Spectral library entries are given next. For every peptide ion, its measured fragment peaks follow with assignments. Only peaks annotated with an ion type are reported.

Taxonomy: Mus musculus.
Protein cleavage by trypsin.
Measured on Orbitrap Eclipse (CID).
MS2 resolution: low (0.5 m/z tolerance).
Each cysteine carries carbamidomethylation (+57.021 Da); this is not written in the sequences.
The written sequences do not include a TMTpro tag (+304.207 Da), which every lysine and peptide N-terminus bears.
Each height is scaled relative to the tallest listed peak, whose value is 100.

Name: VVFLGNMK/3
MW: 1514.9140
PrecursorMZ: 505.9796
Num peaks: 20
348.8 15 y3 2+
377.3 8 y4 2+
382.4 47 b4 2+
404.4 5 b1
410.9 25 b5 2+
433.9 6 y5 2+
451.5 100 y1
468.0 30 b6 2+
533.4 85 b7 2+
582.3 12 y2
650.6 39 b3
696.4 4 y3
736.6 29 y4-NH3
753.4 4 y4
763.6 14 b4
764.6 3 b4 13C
820.6 13 b5
821.5 2 b5 13C
934.6 12 b6
935.6 3 b6 13C
Probability correct: 98%

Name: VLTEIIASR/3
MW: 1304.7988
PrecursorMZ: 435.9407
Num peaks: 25
175.2 6 y1
223.6 12 y4 2+
262.1 26 y2
280.2 23 y5 2+
309.9 12 b3 2+
333.2 83 y3
344.8 9 y6 2+
365.4 39 b4-H2O 2+
374.3 21 b4 2+
421.8 9 b5-H2O 2+
446.5 92 y4
487.5 83 b6 2+
517.4 14 b2
518.2 2 b2 13C
523.1 45 b7 2+
559.4 22 y5
560.5 4 y5 13C
566.4 13 b8 2+
618.4 6 b3
747.6 100 b4
748.5 13 b4 13C
842.5 4 b5-H2O
843.5 2 b5-H2O 13C
860.6 20 b5
861.5 5 b5 13C
Probability correct: 99%

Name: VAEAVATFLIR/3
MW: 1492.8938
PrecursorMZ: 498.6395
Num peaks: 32
175.1 7 y1
288.3 24 y2
325.2 3 y5 2+
351.9 23 y6-H2O 2+
360.8 9 y6 2+
387.8 100 b5 2+
401.4 53 y3
402.5 3 y3 13C
404.4 4 b1
410.5 7 y7 2+
423.4 79 b6 2+
437.0 16 y8-H2O 2+
464.9 9 b7-H2O 2+
474.0 54 b7 2+
475.5 6 b2
538.4 39 b8-H2O 2+
547.4 12 b8 2+
548.6 41 y4
604.2 84 b9 2+
649.5 50 y5
650.5 9 y5 13C
660.6 31 b10 2+
675.5 75 b4
676.5 13 b4 13C
720.4 48 y6
721.4 12 y6 13C
774.5 18 b5
775.5 4 b5 13C
801.5 13 y7-H2O
802.5 4 y7-H2O 13C
819.5 4 y7
845.5 3 b6
Probability correct: 99%

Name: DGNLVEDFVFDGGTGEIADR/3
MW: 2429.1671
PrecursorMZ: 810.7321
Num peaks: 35
290.1 7 y2
361.2 20 y3
402.4 12 b5 2+
474.4 20 y4
569.3 7 y11 2+
598.0 58 b8 2+
603.3 12 y5
647.5 100 b9 2+
660.4 25 y6
661.2 6 y6 13C
704.5 19 b4
720.9 18 b10 2+
761.4 16 y7
762.5 10 y7 13C
857.4 11 y9-H2O
858.4 6 y9-H2O 13C
875.5 19 y9
886.3 38 b14 2+
905.7 35 b15-H2O 2+
932.5 10 b6
972.4 8 y10-H2O
979.0 20 b16 2+
990.4 25 y10
991.4 10 y10 13C
1035.8 54 b17 2+
1047.4 23 b7
1048.5 11 b7 13C
1071.0 12 b18 2+
1119.6 23 b19-H2O 2+ or y11-H2O
1137.5 35 y11
1138.5 13 y11 13C
1194.5 14 b8
1195.6 7 b8 13C
1293.6 18 b9
1294.7 15 b9 13C
Probability correct: 99%